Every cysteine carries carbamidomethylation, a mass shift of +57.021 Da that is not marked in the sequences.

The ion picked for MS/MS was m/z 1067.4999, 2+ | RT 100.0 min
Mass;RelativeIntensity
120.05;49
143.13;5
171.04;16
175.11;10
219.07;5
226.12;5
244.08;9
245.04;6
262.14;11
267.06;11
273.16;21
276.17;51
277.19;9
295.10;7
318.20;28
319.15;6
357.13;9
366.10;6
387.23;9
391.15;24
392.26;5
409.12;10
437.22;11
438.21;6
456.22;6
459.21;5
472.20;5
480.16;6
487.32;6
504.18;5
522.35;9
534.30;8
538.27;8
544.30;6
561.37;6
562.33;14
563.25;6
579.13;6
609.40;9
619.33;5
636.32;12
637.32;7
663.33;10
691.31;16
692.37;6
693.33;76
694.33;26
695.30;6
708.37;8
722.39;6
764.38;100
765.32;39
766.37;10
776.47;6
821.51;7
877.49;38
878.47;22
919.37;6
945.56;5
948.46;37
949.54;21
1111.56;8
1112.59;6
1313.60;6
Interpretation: VAFFNELDSYAIAGNMDTR
Reliability: very high, 99%
Elemental formula: C94H140N24O31S
Precursor mass error: +0.7 ppm
Share of listed intensity explained: 73%
Bond coverage: 14 of 18
Source protein: UDP-glucose 6-dehydrogenase (N4G62_13510, A0ABU5LT07)
Observed mass: 2132.985 Da
Fragment assignments:
Imm-F: 120.05
a2: 143.13
b2: 171.04
y1: 175.11
y2: 276.17
b3: 318.20
y3: 391.15
y3 isotope: 392.26
a4: 437.22
y4-H2O: 504.18
y4: 522.35
b5-H2O: 561.37
b5-NH3: 562.33
b5-NH3 isotope: 563.25
y5-NH3: 619.33
y5: 636.32
b6-NH3: 691.31
b6-NH3 isotope: 692.37
y6: 693.33
y6 isotope: 694.33
b6: 708.37
y7: 764.38
y7 isotope: 765.32
b7: 821.51
y8: 877.49
y8 isotope: 878.47
b8-NH3: 919.37
y9: 948.46
y9 isotope: 949.54
y10: 1111.56
y10 isotope: 1112.59
y12: 1313.60

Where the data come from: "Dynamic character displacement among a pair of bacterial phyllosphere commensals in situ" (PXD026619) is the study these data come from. The study covers Rhizobium sp. Leaf68 and Sphingomonas sp. Leaf257. The protease here was trypsin. Instrument = Orbitrap Fusion; fragmentation = HCD. The fragment scans are low resolution (about ±0.5 m/z).